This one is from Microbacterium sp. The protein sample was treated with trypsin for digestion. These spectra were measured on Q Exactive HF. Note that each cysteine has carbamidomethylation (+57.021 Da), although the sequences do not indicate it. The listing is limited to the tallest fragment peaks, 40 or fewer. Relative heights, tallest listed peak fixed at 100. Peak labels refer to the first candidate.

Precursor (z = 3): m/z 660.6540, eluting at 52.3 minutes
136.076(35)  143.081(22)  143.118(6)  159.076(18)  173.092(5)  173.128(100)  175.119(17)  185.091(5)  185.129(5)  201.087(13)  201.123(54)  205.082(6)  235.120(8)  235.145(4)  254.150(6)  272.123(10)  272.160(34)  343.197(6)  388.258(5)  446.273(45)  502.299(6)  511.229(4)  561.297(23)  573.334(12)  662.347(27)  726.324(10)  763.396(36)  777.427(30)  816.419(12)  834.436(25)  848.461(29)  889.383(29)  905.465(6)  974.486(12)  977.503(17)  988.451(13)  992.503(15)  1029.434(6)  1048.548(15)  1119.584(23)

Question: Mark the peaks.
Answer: 136.076: imm. Y, 143.081: internal-AA, 159.076: internal-GT, 173.092: internal-AT, 175.119: y1, 235.120: internal-PH, 446.273: y4, 511.229: internal-PHFE, 561.297: y5, 662.347: y6, 726.324: b7, 763.396: y7, 816.419: y8-H2O, 834.436: y8, 889.383: b8, 905.465: y9, 974.486: y10-H2O, 988.451: b9, 992.503: y10

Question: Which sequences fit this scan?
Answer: GGTPHFEYVSAATTDGLTR
Match probability: 99%
Another precursor seems to contribute: SIAAEAGFANGALK (2+, m/z 660.35): 201.123: b2, 272.160: b3, 343.197: b4, 388.258: y4, 502.299: y5, 573.334: y6, 777.427: y8, 848.461: y9, 977.503: y10, 1048.548: y11, 1119.584: y12